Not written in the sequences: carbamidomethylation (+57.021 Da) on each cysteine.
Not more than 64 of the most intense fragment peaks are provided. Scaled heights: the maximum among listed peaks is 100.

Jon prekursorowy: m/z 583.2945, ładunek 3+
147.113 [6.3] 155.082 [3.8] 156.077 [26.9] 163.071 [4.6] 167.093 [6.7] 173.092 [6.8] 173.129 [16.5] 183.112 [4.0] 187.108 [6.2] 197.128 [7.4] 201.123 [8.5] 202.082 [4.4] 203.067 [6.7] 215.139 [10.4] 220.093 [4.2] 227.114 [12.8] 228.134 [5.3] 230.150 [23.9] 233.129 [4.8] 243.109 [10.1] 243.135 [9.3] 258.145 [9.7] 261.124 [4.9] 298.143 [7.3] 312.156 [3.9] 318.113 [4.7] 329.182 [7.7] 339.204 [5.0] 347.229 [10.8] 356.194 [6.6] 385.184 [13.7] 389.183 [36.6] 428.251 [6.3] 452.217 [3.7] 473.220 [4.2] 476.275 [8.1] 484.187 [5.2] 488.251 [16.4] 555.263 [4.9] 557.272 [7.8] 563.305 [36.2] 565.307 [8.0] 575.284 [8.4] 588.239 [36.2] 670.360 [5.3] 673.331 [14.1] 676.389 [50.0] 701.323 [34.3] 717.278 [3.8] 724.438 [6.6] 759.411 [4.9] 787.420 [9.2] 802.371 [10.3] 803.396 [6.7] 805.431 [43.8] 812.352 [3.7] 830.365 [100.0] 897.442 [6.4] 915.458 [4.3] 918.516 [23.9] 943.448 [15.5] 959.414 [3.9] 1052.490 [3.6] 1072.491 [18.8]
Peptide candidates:
* SNRDDLELELSESLK [very strong]
Modifications: none
Calculated monoisotopic mass: 1746.8636 Da
Matched intensity: 59%
Protein: Nuclear mitotic apparatus protein 1 (Numa1, E9Q7G0)
Residues: 226-240
Organism: Mus musculus
Measured neutral mass: 1746.862 Da
Peak identities:
- y1, 147.113
- y3, 347.229
- y4, 476.275
- y5, 563.305
- y6, 676.389
- y7, 805.431
- y8, 918.516
- b2, 202.082
- b5, 588.239
- b6, 701.323
- b7, 830.365
- b8, 943.448
- b9, 1072.491
- y7-H2O, 787.420
- b7-H2O, 812.352
- a6, 673.331
- a7, 802.371
- a8, 915.458
- internal-LS-CO, 173.129
- internal-LS-H2O, 183.112
- internal-LS, 201.123
- internal-LE-CO, 215.139
- internal-LE, 243.135

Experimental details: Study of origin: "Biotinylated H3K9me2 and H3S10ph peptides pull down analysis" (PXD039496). Sample source (organism): Mus musculus. Experimental condition: strain: EGFP-SSC cell line; material: spermatogonial stem cell lysate; treatment: H3K9me2 peptide bait; time: 48 h differentiation co-culture; extract: biotin-streptavidin peptide pull-down, on-bead digest. The peptides result from digestion with trypsin. Mass spectrometer used: Orbitrap Fusion Lumos. Multiply charged fragments may be listed at their singly charged m/z, since the data were charge-deconvoluted.